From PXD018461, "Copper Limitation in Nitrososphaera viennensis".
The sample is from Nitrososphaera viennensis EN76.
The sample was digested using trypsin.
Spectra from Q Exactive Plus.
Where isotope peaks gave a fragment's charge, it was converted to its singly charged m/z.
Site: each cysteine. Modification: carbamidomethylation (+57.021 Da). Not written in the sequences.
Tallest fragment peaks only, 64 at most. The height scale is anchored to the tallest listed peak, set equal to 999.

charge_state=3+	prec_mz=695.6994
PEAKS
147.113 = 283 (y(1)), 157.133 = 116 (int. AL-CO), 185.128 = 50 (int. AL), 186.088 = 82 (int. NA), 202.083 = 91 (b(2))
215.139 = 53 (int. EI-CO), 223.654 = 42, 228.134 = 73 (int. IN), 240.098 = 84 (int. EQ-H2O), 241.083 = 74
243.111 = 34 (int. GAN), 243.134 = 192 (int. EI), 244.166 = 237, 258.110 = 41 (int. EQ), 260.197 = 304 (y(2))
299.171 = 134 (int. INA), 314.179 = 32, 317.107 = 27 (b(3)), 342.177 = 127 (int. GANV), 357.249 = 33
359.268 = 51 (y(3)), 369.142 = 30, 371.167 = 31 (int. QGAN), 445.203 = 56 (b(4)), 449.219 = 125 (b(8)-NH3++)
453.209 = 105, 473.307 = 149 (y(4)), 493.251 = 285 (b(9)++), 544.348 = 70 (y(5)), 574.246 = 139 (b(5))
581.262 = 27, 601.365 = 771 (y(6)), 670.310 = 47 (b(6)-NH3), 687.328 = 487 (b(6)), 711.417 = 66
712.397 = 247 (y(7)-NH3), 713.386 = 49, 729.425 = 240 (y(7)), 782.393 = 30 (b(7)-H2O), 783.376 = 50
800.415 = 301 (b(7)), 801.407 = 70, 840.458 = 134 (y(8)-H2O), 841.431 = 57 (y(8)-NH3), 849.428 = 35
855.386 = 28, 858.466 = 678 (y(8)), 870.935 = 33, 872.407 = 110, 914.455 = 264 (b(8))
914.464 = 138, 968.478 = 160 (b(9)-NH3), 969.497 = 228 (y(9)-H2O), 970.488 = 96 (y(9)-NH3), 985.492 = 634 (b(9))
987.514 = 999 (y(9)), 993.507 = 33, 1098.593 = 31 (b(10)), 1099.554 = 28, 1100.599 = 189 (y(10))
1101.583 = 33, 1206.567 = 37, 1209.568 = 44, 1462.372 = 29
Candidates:
1. SNDKEIINALEEQGANVLK, probability 0.99
Molecular formula: C88H149N25O33
Theoretical neutral mass: 2084.0750 Da
Intensity explained: 86%
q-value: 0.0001
Protein: Putative phosphate transport regulator (NVIE_026490, A0A060HN96)
Position in protein: 12-30
Taxon: Nitrososphaera viennensis